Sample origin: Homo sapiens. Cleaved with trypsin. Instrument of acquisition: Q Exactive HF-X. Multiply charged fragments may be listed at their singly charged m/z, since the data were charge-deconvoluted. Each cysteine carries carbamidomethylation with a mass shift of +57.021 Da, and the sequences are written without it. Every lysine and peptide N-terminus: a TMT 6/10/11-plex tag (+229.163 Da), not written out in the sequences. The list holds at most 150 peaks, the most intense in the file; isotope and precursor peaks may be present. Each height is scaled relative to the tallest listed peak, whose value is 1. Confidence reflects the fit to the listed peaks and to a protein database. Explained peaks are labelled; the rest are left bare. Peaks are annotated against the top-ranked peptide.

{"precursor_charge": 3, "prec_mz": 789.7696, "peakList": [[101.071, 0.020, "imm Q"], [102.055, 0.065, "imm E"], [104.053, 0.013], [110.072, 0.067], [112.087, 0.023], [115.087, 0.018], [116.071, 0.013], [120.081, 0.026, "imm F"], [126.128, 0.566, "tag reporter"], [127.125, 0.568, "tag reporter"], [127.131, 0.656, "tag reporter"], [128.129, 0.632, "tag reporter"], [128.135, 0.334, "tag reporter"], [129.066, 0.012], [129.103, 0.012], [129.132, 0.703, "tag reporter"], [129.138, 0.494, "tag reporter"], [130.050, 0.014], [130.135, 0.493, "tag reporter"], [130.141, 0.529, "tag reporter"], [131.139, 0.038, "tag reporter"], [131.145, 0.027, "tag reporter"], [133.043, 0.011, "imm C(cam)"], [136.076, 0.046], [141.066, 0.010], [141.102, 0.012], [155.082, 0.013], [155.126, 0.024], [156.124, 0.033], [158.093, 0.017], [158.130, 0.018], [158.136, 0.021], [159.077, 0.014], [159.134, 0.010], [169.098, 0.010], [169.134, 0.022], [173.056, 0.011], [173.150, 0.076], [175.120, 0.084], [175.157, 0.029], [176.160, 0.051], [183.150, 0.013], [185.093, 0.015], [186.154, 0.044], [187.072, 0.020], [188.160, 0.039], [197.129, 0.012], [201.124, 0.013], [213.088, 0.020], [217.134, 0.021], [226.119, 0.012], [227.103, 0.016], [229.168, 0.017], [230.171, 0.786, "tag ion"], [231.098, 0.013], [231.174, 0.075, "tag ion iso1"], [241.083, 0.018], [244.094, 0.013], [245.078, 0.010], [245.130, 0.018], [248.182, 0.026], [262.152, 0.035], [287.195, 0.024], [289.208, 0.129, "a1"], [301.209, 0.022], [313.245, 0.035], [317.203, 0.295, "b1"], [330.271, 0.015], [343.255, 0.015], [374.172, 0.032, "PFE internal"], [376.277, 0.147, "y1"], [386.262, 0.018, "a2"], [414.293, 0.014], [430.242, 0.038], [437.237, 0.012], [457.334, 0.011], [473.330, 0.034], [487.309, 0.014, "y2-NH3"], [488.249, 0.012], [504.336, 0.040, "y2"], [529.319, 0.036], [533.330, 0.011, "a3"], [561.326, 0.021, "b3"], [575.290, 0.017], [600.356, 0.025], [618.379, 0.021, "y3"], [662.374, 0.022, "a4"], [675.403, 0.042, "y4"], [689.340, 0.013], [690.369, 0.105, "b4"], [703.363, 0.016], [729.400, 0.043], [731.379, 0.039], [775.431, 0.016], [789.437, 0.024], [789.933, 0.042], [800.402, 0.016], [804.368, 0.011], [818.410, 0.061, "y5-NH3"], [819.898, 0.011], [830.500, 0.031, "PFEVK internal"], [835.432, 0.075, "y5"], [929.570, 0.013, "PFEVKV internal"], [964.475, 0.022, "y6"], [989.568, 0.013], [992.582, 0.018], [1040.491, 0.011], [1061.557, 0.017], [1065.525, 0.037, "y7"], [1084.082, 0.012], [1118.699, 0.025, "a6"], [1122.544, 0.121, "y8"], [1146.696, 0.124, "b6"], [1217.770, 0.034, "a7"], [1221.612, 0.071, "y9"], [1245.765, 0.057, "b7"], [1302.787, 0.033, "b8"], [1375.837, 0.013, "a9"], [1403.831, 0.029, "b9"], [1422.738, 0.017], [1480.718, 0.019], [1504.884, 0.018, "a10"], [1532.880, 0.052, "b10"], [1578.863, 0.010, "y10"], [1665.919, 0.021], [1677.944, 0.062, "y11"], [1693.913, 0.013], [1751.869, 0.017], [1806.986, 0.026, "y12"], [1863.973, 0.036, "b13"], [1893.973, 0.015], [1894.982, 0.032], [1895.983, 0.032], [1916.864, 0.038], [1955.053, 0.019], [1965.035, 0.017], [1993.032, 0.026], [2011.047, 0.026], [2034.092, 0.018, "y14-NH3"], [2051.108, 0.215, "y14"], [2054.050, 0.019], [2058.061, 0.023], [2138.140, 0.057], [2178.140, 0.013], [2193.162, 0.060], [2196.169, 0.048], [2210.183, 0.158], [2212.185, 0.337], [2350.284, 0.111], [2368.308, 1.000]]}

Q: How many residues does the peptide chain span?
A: Its length is 15 residues.

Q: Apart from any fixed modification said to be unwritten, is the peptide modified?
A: Nope.

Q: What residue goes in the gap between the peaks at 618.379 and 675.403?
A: Observed difference: 57.024. Matching residue: glycine (G). Residue mass: 57.021.

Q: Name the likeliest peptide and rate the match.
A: {"SPFEVKVGTECGNQK": "confident, 99%"}

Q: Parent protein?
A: Filamin-A (FLNA, P21333), residues 564 to 578.

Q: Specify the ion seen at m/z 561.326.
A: m/z 561.326, ion b3, the first 3 residues (SPF), charge 1+.